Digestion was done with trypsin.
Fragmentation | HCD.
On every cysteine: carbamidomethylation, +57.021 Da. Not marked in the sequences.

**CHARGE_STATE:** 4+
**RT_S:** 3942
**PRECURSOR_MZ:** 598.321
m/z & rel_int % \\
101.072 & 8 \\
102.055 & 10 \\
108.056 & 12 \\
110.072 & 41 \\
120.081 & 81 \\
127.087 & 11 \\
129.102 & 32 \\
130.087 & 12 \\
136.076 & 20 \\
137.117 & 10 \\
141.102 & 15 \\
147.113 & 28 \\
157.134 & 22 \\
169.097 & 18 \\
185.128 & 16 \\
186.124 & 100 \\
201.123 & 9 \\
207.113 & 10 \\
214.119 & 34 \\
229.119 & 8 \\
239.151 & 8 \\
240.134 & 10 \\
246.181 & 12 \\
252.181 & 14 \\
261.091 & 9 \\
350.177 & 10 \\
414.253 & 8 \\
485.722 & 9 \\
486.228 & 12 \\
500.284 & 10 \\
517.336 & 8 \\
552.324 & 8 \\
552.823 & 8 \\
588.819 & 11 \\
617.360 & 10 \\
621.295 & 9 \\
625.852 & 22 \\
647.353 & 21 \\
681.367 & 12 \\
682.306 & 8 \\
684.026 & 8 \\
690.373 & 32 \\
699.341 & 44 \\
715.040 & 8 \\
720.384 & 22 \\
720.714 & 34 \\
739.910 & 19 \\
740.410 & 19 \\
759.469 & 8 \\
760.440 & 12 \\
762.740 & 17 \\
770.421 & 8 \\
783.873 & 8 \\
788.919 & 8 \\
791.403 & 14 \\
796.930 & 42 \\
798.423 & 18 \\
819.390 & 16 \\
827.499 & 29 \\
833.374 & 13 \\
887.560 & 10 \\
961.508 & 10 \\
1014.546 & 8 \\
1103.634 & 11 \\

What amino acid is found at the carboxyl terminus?
K, that is, lysine.

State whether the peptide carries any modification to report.
No reportable modification.

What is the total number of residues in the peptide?
21 amino acid residues.

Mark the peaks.
- y1, 147.113
- y2, 246.181
- y5, 517.336
- y7, 759.469
- y8, 887.560
- y10, 1103.634
- y10(2+), 552.324
- y11(2+), 625.852
- y12(2+), 690.373
- y13(2+), 739.910
- y14(2+), 796.930
- b2, 214.119
- b6, 699.341
- b6(2+), 350.177
- b7, 798.423
- y1-H2O, 129.102
- y1-NH3, 130.087
- y9-NH3(2+), 500.284
- y12-H2O(2+), 681.367
- b6-NH3, 682.306
- a2, 186.124
- a7, 770.421
- int. AL-CO, 157.134
- int. AL, 185.128
- int. LS, 201.123
- int. VE, 229.119
- int. QKND, 486.228
- immonium Q, 101.072
- immonium E, 102.055
- immonium F, 120.081
- y10(2+) 13C, 552.823
- y13(2+) 13C, 740.410

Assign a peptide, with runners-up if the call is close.
NVQKNDVNVEFSEKELSALVK (prob. 99%)

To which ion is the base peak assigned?
Identity of m/z 186.124: a2 - the first 2 residues (NV), charge 1+, minus CO.

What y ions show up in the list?
y1, y2, y5, y7, y8, y10, y11, y12, y13 and y14.

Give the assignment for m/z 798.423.
The ion b7 gives the peak at m/z 798.423; it corresponds to the first 7 residues (NVQKNDV), charge 1+.

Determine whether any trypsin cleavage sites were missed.
2 in total, after K4 and K14.